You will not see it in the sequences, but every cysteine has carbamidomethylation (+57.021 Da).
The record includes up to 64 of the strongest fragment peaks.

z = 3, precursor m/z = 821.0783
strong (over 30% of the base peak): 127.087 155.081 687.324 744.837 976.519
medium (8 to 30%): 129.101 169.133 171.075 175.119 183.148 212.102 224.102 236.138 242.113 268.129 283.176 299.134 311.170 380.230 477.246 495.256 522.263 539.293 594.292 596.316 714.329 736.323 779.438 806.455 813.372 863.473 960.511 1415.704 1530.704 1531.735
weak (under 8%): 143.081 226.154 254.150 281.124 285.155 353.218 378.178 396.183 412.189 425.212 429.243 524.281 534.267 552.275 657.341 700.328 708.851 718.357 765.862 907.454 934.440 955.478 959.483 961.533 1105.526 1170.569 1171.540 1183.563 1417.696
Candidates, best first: {"GPVGPSGPPGKDGTSGHP(+15.99)GPIGPP(+15.99)GPR": "moderate, 70%", "something unlisted": "very low, 30%"}
Precursor neutral mass: 2460.213 Da
Interpreted peaks:
- y10, 976.519
- b2, 155.081
- a2, 127.087
- y6, 596.316
- y1, 175.119
- int(PPGK), 380.230
- y9, 863.473
- b14-NH3 2+, 594.292
- y15, 1415.704
- y8, 806.455
- y5, 539.293
- a4, 283.176
- int(P(+15.99)G), 171.075
- b6, 495.256
- int(GPS-H2O), 224.102
- int(GPS), 242.113
- b4, 311.170
- b3-H2O, 236.138
- int(GPSG), 299.134
- y5-NH3, 522.263
- b6-H2O, 477.246
- int(P(+15.99)GP), 268.129
- y20 2+, 955.478
- a3, 226.154
- a7, 524.281
- y4-NH3, 425.212
- y16 2+, 765.862
- int(P(+15.99)G-CO), 143.081
- b3, 254.150
- b7-H2O, 534.267
- b7, 552.275

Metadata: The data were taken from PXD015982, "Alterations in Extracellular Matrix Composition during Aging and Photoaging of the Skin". This sample is of Homo sapiens origin. The study examines how intrinsic aging and photoaging change the proteomic composition of the human dermal extracellular matrix. Skin from six donors in two groups (likely young and aged) was sampled at the hip, the inner arm (sun-protected) and the forearm (sun-exposed). Each sample was split into sequential cellular, soluble ECM and insoluble ECM fractions, which were analysed separately. Experimental condition: material: skin, forearm (sun-exposed); extract: insoluble ECM fraction (CNBr digest). The peptides come from proteins digested with trypsin. MS instrument: LTQ Orbitrap Velos.